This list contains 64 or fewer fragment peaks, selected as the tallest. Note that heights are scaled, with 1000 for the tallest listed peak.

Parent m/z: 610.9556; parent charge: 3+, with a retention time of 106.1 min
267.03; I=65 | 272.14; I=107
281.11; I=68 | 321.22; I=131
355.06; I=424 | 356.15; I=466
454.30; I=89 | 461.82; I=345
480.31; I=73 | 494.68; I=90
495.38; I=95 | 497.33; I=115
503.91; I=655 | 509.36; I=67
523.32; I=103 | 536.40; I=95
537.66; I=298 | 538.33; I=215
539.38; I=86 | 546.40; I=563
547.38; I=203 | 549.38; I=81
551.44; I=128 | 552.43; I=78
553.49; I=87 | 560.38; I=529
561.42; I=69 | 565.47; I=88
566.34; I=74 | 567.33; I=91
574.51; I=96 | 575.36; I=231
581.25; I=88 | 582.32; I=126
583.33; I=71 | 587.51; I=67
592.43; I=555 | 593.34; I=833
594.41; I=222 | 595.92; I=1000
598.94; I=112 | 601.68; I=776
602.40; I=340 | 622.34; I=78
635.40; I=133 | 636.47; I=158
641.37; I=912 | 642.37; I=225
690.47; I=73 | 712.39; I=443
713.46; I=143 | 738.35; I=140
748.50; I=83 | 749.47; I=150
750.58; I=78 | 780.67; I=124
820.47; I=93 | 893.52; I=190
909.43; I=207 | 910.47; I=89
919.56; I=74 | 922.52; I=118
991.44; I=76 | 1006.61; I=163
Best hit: C[+39.9949]KDGFFGNPLAPNPADK
Confidence in the match: very low
Observed mass: 1829.845 Da
Peak labels:
  272.14 b2
  321.22 y6 2+
  461.82 y9 2+
  503.91 b9 2+
  551.44 b10-H2O 2+
  560.38 b10 2+
  595.92 b11 2+
  635.40 b12-H2O 2+
  641.37 y6
  642.37 y6 13C
  712.39 y7
  713.46 y7 13C
  738.35 b6
  780.67 y15 2+
  909.43 b8
  910.47 b8 13C
  922.52 y9
  1006.61 b9

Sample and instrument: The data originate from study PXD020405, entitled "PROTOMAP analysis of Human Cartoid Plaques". Origin (species): Homo sapiens. Sample conditions: material: carotid atherosclerotic plaque tissue; clinical group: carotid atherosclerosis; method: SDS-PAGE in-gel tryptic digest, label-free LC-MS/MS; fraction: gel band 2. Proteins were subjected to digestion with trypsin. Dissociation method: CID. MS2 resolution: low (0.5 m/z tolerance).